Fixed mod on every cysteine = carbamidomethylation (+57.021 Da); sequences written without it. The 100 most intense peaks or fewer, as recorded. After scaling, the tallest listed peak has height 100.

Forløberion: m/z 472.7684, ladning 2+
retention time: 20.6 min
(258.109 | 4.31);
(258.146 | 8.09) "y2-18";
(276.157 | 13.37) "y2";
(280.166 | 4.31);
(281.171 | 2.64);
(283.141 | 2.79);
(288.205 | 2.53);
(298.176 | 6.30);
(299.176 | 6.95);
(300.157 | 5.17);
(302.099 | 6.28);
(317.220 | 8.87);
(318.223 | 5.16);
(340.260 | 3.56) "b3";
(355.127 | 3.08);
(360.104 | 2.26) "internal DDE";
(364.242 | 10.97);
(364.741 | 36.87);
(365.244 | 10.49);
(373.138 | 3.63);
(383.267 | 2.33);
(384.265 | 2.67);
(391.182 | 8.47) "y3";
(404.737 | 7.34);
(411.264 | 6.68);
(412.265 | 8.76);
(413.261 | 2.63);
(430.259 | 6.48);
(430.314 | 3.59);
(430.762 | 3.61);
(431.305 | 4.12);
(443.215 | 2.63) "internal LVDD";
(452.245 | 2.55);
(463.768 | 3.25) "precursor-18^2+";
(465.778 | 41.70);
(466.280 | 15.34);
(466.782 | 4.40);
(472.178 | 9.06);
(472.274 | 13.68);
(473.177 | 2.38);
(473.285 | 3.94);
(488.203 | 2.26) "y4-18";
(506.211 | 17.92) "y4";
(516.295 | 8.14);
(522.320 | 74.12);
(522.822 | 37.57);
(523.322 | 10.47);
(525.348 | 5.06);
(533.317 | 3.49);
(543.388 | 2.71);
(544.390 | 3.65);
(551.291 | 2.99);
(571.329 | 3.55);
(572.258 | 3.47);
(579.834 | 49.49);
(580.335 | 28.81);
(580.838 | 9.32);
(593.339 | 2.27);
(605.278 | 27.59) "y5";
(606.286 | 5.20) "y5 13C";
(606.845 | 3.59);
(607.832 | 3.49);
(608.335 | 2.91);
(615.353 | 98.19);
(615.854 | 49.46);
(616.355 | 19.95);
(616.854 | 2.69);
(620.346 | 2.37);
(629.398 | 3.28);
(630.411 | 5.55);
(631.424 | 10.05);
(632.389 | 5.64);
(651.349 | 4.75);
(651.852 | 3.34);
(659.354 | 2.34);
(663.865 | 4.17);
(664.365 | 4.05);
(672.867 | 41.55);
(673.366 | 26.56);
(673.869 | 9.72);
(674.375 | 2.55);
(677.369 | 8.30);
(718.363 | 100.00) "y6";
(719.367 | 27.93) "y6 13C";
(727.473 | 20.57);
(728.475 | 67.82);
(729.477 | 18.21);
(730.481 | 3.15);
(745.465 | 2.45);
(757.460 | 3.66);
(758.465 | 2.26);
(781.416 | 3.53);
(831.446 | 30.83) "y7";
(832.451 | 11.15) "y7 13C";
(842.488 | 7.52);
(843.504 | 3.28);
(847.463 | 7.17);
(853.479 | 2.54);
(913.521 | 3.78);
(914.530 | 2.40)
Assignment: ILLVDDEK - 99%
Modified residues: none
Elemental formula: C42H73N9O15
Theoretical neutral mass: 943.5226 Da
Error: -0.4 ppm
Intensity explained: 21%
Measured neutral mass: 943.522 Da
Likely co-fragmented peptide: ADADLANIVTTRR, charge 3, m/z 472.59; its peaks: b3 258.11, b4 373.14, y4 533.32, y5 632.39, y6 745.47

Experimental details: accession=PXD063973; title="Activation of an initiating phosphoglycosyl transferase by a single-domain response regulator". Sample origin: Myxococcus xanthus DK 1622. Cells grown exponentially in 1% CTT broth; whole-cell SLS lysis, trypsin digest and DIA, or biotin labelling, streptavidin pull-down and on-bead digest with DDA; nanoLC C18, Orbitrap Exploris 480, HCD. Sample conditions: strain: DK1622 background; material: cells. Proteins were cut into peptides with trypsin. Note that the data were acquired on Orbitrap Exploris 480 with HCD fragmentation.